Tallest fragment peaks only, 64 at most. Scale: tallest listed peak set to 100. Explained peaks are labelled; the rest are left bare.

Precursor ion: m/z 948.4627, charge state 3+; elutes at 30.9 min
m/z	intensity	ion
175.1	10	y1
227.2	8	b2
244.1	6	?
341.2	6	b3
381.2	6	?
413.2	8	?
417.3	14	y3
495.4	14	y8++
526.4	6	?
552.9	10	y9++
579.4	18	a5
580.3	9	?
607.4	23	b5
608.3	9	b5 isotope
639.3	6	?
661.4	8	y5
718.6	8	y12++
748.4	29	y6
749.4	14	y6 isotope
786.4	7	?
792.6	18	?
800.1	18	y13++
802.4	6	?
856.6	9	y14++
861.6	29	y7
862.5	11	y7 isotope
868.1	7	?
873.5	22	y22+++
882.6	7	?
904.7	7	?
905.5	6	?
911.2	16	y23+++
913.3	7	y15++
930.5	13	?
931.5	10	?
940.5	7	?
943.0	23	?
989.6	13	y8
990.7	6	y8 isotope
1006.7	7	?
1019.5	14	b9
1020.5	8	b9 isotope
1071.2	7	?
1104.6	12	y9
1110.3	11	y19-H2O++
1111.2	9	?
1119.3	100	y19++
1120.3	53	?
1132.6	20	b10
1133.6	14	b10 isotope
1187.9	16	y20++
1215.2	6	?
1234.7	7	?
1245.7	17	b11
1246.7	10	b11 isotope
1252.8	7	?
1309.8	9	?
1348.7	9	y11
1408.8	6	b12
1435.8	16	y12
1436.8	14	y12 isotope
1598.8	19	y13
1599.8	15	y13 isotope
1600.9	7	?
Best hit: LLNEHPEADLIYSDEDKLSEDNKR
Confidence: high, 99%
Modifications: none
Chemical formula: C121H191N33O46
Mass error: +1.5 ppm
Backbone bonds with an ion: 17 of 23
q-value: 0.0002
Precursor neutral mass: 2842.366 Da
Order not fixed by the main ion series: P6-D9, D14-E15, E20-D21, N22-K23

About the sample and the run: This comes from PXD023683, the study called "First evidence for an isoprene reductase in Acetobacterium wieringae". Recorded for this sample: organism: enrichment culture (Acetobacterium wieringae and Comamonas sp.); material: cells; medium: H2/bicarbonate minimal medium; treatment: no isoprene; time: 10 days. Digestion enzyme: trypsin. Acquired on Orbitrap Fusion Lumos with HCD. MS2 resolution: low (0.5 m/z tolerance).